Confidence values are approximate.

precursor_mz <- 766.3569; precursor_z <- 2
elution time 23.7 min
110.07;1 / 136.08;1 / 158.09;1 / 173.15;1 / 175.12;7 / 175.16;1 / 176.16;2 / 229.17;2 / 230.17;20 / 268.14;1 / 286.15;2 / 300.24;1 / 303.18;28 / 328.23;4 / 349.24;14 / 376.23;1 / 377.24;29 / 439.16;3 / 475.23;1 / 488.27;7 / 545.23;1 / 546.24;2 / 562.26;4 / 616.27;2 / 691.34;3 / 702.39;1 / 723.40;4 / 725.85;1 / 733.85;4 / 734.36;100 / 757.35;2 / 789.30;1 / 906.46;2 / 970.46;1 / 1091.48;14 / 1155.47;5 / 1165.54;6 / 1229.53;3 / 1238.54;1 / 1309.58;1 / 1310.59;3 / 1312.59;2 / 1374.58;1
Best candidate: (+229.16)-FPGM(+15.99)YESGDGAR
Est. probability: 90%
Alternative assignments: none found
Formula: C63[13C]4H99N16[15N]O22S
Calculated monoisotopic mass: 1530.6976 Da
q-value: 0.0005
Protein match: Acetyl-coenzyme A synthetase (acs, A0ABX6NI47)
Taxon: Oceanidesulfovibrio marinus
Neutral mass: 1530.699 Da
Fragment annotation: 136.08 = immonium Y, 158.09 = y1-NH3, 175.12 = y1, 230.17 = whole tag, 286.15 = y3-NH3, 303.18 = y3, 349.24 = a1, 377.24 = b1, 475.23 = y5, 545.23 = y6-NH3, 562.26 = y6, 734.36 = p-CH4SO++, 757.35 = p-H2O++, 906.46 = b6-CH4SO, 970.46 = b6, 1091.48 = y11-CH4SO, 1155.47 = y11, 1165.54 = b9-CH4SO, 1229.53 = b9

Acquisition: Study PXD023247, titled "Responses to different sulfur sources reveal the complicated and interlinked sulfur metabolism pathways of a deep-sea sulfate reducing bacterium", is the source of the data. Sample from Oceanidesulfovibrio marinus. Conditions of this sample: run type: fraction series; strain: CS1; material: cells. Proteolysis: trypsin. How were the spectra acquired? On Q Exactive Plus, using HCD.